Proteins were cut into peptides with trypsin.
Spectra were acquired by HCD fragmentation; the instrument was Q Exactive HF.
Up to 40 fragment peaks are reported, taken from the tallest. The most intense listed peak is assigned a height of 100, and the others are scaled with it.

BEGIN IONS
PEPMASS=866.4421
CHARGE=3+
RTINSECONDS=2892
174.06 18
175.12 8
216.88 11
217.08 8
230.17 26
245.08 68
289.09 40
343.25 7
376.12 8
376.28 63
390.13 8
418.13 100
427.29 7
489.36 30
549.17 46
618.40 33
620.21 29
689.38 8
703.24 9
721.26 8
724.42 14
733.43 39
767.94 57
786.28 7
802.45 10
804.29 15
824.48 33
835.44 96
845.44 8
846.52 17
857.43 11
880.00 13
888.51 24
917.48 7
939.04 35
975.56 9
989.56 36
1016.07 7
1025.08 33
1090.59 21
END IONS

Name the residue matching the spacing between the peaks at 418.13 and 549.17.
Measured gap 131.04 versus residue mass 131.04: a match to methionine (M).

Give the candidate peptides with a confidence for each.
{"(ac)-MDEMATTQISK(tmt)DELDELK(tmt)": 0.99}

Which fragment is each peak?
376.28 is y1 | 489.36 is y2 | 618.40 is y3 | 733.43 is y4 | 846.52 is y5 | 975.56 is y6 | 1090.59 is y7 | 724.42 is y8++ | 767.94 is y9++ | 824.48 is y10++ | 888.51 is y11++ | 939.04 is y12++ | 989.56 is y13++ | 1025.08 is y14++ | 174.06 is b1 | 289.09 is b2 | 418.13 is b3 | 549.17 is b4 | 620.21 is b5 | 721.26 is b6 | 880.00 is y11-NH3++ | 1016.07 is y14-H2O++ | 703.24 is b6-H2O | 804.29 is b7-H2O | 390.13 is a3 | 217.08 is internal DE-CO | 245.08 is internal DE | 376.12 is internal DEM | 230.17 is intact tag